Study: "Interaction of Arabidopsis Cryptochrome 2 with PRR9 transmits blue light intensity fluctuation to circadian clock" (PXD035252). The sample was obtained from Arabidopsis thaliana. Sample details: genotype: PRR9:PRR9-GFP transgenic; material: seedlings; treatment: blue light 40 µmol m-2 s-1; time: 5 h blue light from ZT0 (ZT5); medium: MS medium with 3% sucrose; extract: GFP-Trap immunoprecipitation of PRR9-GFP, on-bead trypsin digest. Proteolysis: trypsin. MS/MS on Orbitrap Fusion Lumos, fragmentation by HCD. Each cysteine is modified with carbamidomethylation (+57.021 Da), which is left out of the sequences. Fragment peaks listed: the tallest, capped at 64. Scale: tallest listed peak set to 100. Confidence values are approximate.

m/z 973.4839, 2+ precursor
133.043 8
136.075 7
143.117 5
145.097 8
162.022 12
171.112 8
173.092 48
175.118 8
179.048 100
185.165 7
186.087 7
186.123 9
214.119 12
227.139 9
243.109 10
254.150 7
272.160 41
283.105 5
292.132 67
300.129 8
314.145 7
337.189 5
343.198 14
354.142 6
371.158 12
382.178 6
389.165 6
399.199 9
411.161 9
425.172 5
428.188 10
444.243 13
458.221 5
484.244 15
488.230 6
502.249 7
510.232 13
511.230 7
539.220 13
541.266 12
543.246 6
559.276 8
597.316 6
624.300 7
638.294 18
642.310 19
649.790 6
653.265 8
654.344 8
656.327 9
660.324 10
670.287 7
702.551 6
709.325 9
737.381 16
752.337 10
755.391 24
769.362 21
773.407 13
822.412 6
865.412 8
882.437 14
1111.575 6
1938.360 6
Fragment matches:
179.048: y1+
292.132: y2+
173.092: b2+
272.160: b3+
343.198: b4+
444.243: b5+
559.276: b6+
660.324: b7+
773.407: b8+
254.150: b3-H2O+
541.266: b6-H2O+
642.310: b7-H2O+
755.391: b8-H2O+
1111.575: b11-NH3+
145.097: a2+
143.117: int. AV-CO
171.112: int. AV
186.087: int. QG
186.123: int. NV-CO
214.119: int. NV
243.109: int. NQ
300.129: int. GQN
314.145: int. QQG
389.165: int. ATDT
399.199: int. GQNV
428.188: int. NQQG
133.043: C(cam) immonium
Hits:
  TAVATDTILNQQGQNVIC	99%
Modifications: only the fixed ones; Molecular formula: C80H136N24O30S; Precursor mass error: -2.2 ppm; Matched intensity: 60%; Backbone bonds with an ion: 9 of 17; From protein: ATP synthase subunit alpha, chloroplastic (atpA, P56757); Location: 177-194; Organism: Arabidopsis thaliana; Observed mass: 1944.953 Da; Residues whose order the peaks leave open: T1-A2, L9-V16